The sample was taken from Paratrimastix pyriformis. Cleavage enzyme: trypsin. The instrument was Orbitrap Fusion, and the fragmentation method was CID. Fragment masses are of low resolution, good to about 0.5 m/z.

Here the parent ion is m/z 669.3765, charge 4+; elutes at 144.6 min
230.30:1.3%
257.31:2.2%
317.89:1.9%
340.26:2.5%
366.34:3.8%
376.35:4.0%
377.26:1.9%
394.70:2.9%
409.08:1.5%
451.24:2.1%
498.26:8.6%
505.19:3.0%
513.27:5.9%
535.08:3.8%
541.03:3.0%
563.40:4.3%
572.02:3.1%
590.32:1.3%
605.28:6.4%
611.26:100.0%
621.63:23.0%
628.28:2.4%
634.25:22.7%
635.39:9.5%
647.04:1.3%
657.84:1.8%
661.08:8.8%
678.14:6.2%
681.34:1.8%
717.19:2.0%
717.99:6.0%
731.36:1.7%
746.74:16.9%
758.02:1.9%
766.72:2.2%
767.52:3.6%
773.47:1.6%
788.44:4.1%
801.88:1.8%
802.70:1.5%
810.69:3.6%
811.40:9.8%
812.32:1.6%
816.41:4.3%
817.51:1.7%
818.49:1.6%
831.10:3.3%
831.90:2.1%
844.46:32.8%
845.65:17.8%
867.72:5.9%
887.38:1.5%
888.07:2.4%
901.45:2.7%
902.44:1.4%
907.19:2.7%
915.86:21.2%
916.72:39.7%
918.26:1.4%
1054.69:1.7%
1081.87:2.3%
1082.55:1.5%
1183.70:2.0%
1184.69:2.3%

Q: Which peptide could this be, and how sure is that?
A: [+229.1629]-FQEPIPIEHLVQILC[+57.0215]DHK[+229.1629] (confidence 0.99)

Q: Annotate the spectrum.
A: y_2++ at 257.31, y_1+ at 376.35, y_4++ at 394.70, y_5++ at 451.24, y_10+++ at 498.26, b_2+ at 505.19, y_2+ at 513.27, y_7++ at 572.02, y_13+++ at 611.26, y_8++ at 621.63, y_3+ at 628.28, b_3+ at 634.25, b_3+ M+1 at 635.39, b_9++ at 661.08, y_9++ at 678.14, y_10++ at 746.74, y_4+ at 788.44, y_11++ at 811.40, b_12++ at 831.10, b_5+ at 844.46, b_5+ M+1 at 845.65, y_12++ at 867.72, y_5+ at 901.45, y_5+ M+1 at 902.44, y_13++ at 915.86, b_16++ at 1081.87

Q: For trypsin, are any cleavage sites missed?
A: None were missed.

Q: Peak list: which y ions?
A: y1, y2, y3, y4, y5, y7, y8, y9, y10, y11, y12 and y13.

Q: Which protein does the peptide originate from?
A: Proteasome subunit alpha type (PAPYR_10613, A0ABQ8UAK2), residues 100 to 117.